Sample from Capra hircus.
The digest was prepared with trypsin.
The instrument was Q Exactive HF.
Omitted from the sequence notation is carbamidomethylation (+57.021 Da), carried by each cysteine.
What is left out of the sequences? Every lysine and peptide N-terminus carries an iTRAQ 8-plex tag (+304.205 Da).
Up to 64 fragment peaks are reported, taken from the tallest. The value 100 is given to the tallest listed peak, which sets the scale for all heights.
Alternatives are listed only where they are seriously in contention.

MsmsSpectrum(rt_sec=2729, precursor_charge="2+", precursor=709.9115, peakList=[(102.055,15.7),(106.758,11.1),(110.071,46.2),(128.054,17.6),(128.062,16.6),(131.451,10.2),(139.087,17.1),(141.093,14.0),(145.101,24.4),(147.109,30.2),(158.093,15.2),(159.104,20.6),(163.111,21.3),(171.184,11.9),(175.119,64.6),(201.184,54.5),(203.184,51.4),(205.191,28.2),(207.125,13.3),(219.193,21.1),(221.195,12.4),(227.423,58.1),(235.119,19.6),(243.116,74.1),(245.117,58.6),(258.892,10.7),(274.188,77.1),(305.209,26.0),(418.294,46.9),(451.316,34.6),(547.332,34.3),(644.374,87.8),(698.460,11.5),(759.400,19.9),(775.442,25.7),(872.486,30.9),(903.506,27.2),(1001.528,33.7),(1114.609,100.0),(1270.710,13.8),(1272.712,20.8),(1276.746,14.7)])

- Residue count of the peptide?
  Its length is 9 residues.

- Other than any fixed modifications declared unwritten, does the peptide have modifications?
  No, there is none to report.

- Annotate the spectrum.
  y5 at 644.374 | y2 at 274.188 | y1 at 175.119 | b1 at 418.294 | b2 at 547.332 | y8 at 1001.528 | y7 at 872.486 | b5 at 903.506 | b4 at 775.442 | y6 at 759.400 | imm(E) at 102.055 | y1-17 at 158.093

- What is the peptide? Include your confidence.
  LELDQLEVR
Estimated confidence: 0.99

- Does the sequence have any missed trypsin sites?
  Missed cleavages: none.

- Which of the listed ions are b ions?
  b1, b2, b4 and b5.